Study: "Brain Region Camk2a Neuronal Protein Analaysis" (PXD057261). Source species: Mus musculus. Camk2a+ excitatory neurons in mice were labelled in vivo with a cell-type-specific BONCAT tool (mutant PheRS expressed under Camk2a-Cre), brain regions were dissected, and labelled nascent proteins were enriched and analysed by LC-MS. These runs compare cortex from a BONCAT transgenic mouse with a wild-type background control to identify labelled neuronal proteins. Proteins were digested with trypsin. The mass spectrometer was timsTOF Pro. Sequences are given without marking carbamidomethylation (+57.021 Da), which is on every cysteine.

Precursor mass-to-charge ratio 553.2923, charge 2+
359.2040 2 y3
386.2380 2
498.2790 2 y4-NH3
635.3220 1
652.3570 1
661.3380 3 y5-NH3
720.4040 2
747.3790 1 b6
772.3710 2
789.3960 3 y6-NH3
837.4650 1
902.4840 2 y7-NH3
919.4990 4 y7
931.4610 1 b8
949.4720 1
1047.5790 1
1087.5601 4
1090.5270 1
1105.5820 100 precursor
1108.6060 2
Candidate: GELQYRPSR - 90%
Elemental formula: C47H76N16O15; Calculated mass: 1104.5676 Da; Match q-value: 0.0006; Protein match: TBC1 domain family member 10B (Tbc1d10b, Q8BHL3); Position in protein: 612-620; Taxon: Mus musculus